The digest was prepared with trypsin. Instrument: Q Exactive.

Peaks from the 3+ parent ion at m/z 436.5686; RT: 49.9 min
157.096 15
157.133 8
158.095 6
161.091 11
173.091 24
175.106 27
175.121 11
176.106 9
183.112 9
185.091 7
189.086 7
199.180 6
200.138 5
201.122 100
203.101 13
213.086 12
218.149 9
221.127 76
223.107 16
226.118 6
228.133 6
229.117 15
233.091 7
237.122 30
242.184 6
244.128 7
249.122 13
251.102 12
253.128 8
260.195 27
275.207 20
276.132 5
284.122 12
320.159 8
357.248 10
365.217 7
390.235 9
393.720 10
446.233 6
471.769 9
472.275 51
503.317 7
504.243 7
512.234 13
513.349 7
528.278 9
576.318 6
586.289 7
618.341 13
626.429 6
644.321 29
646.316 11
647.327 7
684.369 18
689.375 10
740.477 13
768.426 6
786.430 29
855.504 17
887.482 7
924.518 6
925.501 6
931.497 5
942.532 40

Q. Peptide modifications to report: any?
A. Negative.

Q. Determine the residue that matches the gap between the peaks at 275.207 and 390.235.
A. The observed gap, 115.028, agrees with the residue mass of aspartate (D), 115.027.

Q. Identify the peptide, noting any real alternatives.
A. TFTATPADIDKK (very likely, 90%)

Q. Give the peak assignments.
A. 221.127 (a2) | 249.122 (b2) | 275.207 (y2) | 284.122 (internal PAD) | 320.159 (internal FTA) | 390.235 (y3) | 393.720 (y7^2) | 503.317 (y4) | 504.243 (b5-H2O) | 512.234 (internal PADID) | 618.341 (y5) | 689.375 (y6) | 768.426 (y7-H2O) | 786.430 (y7) | 887.482 (y8)